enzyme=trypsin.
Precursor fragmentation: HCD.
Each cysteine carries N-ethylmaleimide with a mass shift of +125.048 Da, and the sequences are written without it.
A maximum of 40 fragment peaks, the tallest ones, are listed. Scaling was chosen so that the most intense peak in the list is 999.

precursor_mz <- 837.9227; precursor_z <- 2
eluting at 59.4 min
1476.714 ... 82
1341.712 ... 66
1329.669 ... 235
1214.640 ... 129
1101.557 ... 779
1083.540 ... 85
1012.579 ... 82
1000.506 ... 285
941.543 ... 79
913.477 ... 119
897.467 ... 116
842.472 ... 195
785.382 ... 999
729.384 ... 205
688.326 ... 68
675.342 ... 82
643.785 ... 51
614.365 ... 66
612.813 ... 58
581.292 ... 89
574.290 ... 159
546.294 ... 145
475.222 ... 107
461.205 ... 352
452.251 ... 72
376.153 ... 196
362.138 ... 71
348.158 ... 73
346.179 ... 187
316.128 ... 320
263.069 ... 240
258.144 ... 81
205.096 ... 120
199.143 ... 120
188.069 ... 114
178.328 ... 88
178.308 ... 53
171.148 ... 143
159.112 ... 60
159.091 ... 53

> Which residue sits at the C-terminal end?
Residue: tryptophan (W).

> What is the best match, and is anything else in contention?
VVM[+15.9949]DITSKPPGTVEW [0.99]

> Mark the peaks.
205.10 [y1] | 688.33 [y6] | 785.38 [y7] | 913.48 [y8] | 1000.51 [y9] | 1101.56 [y10] | 1214.64 [y11] | 1329.67 [y12] | 1476.71 [y13] | 199.14 [b2] | 346.18 [b3] | 461.21 [b4] | 574.29 [b5] | 675.34 [b6] | 1341.71 [b13] | 316.13 [y2-H2O] | 1083.54 [y10-H2O] | 612.81 [b12-H2O++] | 171.15 [a2] | 546.29 [a5] | 258.14 [internal GTV] | 263.07 [internal M[+15.9949]D] | 362.14 [internal VM[+15.9949]D] | 376.15 [internal M[+15.9949]DI] | 452.25 [internal PPGTV] | 475.22 [internal VM[+15.9949]DI] | 581.29 [internal PPGTVE] | 159.09 [imm W]

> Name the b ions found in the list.
b2, b3, b4, b5, b6 and b13.

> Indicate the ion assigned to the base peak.
Assignment for m/z 785.382: y7, i.e. the last 7 residues (PPGTVEW), charge 1+.